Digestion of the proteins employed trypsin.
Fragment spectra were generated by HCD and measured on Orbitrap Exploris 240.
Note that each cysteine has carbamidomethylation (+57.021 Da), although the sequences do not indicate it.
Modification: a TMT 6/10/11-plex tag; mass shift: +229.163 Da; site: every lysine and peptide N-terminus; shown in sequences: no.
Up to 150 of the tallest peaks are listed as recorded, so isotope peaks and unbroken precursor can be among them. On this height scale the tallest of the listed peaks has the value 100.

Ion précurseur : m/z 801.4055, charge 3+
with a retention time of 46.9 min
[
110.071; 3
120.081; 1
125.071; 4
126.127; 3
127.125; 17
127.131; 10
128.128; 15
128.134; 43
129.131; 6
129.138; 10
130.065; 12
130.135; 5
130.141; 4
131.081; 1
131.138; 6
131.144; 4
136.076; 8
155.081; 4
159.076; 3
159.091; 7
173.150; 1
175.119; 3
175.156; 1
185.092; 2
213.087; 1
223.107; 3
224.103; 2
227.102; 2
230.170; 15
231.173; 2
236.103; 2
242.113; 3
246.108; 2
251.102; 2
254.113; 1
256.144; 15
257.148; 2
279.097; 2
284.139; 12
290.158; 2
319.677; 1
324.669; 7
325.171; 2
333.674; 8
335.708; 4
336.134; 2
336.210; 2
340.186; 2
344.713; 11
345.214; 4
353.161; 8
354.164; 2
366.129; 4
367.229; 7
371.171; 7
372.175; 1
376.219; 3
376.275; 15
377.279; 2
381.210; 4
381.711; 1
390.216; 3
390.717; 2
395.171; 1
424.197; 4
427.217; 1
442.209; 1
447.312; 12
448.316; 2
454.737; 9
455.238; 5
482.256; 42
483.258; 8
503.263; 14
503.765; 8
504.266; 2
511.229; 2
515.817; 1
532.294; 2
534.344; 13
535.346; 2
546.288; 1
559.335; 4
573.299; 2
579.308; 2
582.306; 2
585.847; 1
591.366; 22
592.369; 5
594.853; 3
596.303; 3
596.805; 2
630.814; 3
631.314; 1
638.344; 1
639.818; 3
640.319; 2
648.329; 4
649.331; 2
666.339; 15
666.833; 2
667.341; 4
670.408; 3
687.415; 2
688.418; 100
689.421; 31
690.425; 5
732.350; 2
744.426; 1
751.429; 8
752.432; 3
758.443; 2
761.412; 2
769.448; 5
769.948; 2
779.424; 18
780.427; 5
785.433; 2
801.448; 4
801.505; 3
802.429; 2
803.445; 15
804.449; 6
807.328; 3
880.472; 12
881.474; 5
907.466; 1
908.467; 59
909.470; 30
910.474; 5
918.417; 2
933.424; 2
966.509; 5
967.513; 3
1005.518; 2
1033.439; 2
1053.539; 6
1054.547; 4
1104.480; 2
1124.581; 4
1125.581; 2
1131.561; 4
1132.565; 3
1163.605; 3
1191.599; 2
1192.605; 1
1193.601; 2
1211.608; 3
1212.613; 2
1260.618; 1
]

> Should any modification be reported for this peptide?
Yes. Mods: deamidation on Q6.

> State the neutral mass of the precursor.
Mass (neutral) 2401.195 Da, computed as (m/z − 1.00728) × 3.

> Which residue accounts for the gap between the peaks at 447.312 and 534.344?
The difference is 87.032, which corresponds to serine (S), residue mass 87.032.

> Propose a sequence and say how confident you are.
HDPSLQ[Deamidated]PWSASYDPGSAK
Match probability: 0.99
Other possibilities: -

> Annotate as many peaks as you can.
- y1, 376.275
- y2, 447.312
- y3, 534.344
- y4, 591.366
- y5, 688.418
- y5 2+, 344.713
- y6, 803.445
- y7, 966.509
- y8, 1053.539
- y9, 1124.581
- y10, 1211.608
- b1, 367.229
- b2, 482.256
- b3, 579.308
- b3 2+, 290.158
- b4, 666.339
- b4 2+, 333.674
- b5, 779.424
- b5 2+, 390.216
- b6, 908.467
- b6 2+, 454.737
- b7, 1005.518
- b7 2+, 503.263
- b8, 1191.599
- b8 2+, 596.303
- b9 2+, 639.818
- y5-H2O, 670.408
- y5-H2O 2+, 335.708
- y6-H2O, 785.433
- y10-H2O, 1193.601
- b4-H2O, 648.329
- b4-H2O 2+, 324.669
- b5-H2O, 761.412
- b5-H2O 2+, 381.210
- b9-H2O, 1260.618
- b9-H2O 2+, 630.814
- a4, 638.344
- a5, 751.429
- a6, 880.472
- a8, 1163.605
- SA-CO internal, 131.081
- PG internal, 155.081
- SA internal, 159.076
- PS internal, 185.092
- DP internal, 213.087
- SY-CO internal, 223.107
- PGS-H2O internal, 224.103
- Q[Deamidated]P internal, 227.102
- PGS internal, 242.113
- SAS internal, 246.108
- SY internal, 251.102
- PW-CO internal, 256.144
- YD internal, 279.097
- PW internal, 284.139
- LQ[Deamidated]P internal, 340.186
- PWS-H2O internal, 353.161
- SYD internal, 366.129
- PWS internal, 371.171
- PSLQ[Deamidated] internal, 427.217
- PWSA internal, 442.209
- immonium H, 110.071
- immonium Y, 136.076
- immonium W, 159.091
- whole tag, 230.170
- reporter ion, 126.127
- reporter ion, 127.125
- reporter ion, 127.131
- reporter ion, 128.128
- reporter ion, 128.134
- reporter ion, 129.131
- reporter ion, 129.138
- reporter ion, 130.135
- reporter ion, 130.141
- reporter ion, 131.138
- reporter ion, 131.144
- whole tag isotope, 231.173
- PW-CO internal isotope, 257.148
- b4-H2O 2+ isotope, 325.171
- y5-H2O 2+ isotope, 336.210
- y5 2+ isotope, 345.214
- PWS-H2O internal isotope, 354.164
- PWS internal isotope, 372.175
- y1 isotope, 377.279
- b5-H2O 2+ isotope, 381.711
- b5 2+ isotope, 390.717
- y2 isotope, 448.316
- b6 2+ isotope, 455.238
- b2 isotope, 483.258
- b7 2+ isotope, 503.765
- b7 2+ 2nd isotope, 504.266
- y3 isotope, 535.346
- y4 isotope, 592.369
- b8 2+ isotope, 596.805
- b9-H2O 2+ isotope, 631.314
- b9 2+ isotope, 640.319
- b4-H2O isotope, 649.331
- b4 isotope, 667.341
- y5 isotope, 689.421
- y5 2nd isotope, 690.425
- a5 isotope, 752.432
- b5 isotope, 780.427
- y6 isotope, 804.449
- a6 isotope, 881.474
- b6 isotope, 909.470
- b6 2nd isotope, 910.474
- y7 isotope, 967.513
- y8 isotope, 1054.547
- y9 isotope, 1125.581
- b8 isotope, 1192.605
- y10 isotope, 1212.613

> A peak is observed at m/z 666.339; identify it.
m/z 666.339, ion b4, the first 4 residues (HDPS), charge 1+.

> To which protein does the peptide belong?
Carbonic anhydrase 3 (Ca3, P16015), residues 40 to 57.